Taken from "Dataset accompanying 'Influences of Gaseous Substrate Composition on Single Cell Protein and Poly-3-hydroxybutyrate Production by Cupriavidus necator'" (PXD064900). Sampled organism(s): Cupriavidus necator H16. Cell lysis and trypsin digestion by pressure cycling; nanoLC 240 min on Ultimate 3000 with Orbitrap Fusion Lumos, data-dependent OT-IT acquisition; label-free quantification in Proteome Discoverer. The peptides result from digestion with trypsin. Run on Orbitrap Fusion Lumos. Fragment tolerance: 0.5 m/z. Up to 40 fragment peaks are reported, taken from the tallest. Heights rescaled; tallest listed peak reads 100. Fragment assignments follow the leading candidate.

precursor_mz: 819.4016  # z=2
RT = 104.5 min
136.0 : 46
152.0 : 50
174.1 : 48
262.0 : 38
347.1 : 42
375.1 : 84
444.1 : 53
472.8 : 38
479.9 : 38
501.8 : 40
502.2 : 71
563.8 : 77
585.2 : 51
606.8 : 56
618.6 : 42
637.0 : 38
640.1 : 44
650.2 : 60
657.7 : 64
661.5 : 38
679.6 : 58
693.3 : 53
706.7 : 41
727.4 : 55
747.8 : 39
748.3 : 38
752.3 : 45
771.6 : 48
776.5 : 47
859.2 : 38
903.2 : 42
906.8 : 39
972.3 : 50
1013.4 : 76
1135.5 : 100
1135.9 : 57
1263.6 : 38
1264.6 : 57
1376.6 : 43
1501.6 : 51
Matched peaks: {"y5": 502.2, "y8 +EDL": 859.2, "y9 +I": 972.3, "y10 +Y": 1135.5, "y11 +Q": 1263.6, "y12 +I": 1376.6, "b2 +M(ox)N": 262.0, "b3 +I": 375.1, "a3": 347.1, "imm(Y)": 136.0}
Hits: {"M(ox)NIQYIEDLAAGQR": 0.90}
Modifications: oxidation on M1
Molecular formula: C69H112N20O24S
Calculated monoisotopic mass: 1636.7879 Da
Backbone bonds with an ion: 6 of 13
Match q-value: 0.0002
Protein: MaoC family dehydratase (H16_A1714, Q0K0C2)
Position in protein: 1-14
Stretches of unproven order: M1-N2, E7-L9, A10-R14